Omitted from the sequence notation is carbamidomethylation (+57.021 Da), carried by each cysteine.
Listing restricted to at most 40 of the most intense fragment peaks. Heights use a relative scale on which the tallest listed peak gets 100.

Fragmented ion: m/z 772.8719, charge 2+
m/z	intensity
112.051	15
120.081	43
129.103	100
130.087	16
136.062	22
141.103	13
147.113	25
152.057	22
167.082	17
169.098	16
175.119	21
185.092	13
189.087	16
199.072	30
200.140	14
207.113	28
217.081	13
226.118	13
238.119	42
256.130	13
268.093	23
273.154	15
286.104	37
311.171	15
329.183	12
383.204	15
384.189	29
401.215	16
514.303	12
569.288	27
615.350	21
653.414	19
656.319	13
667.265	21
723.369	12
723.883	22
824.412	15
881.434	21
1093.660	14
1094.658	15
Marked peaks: y1-H2O at 129.103; y1-NH3 at 130.087; y1 at 147.113; b2 at 200.140; y3-H3PO4 at 273.154; b3-H2O at 311.171; b3 at 329.183; y4-H3PO4 at 401.215; y5-H3PO4 at 514.303; y6-H3PO4 at 615.350; precursor-H3PO4^2 at 723.883
Candidates, best first:
1) KAETASMITLQS[Phospho]GK (95%)
Modifications: phosphorylation on S12; Share of listed intensity explained: 31%; Cleavages seen: 3 of 13; Measured neutral mass: 1543.729 Da; Order taken from the database: K1-A2, T4-G13

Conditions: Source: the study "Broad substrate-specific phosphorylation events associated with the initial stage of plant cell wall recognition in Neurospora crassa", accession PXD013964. The sample comes from Neurospora crassa. Sample details: strain: FGSC 2489; genotype: wild type; medium: Vogel's salts, pre-grown on 2% sucrose; treatment: D-galacturonic acid + L-rhamnose; dose: 1 mM each; time: 2 minute; extract: IMAC phosphopeptide enrichment. For these measurements the instrument was Q Exactive.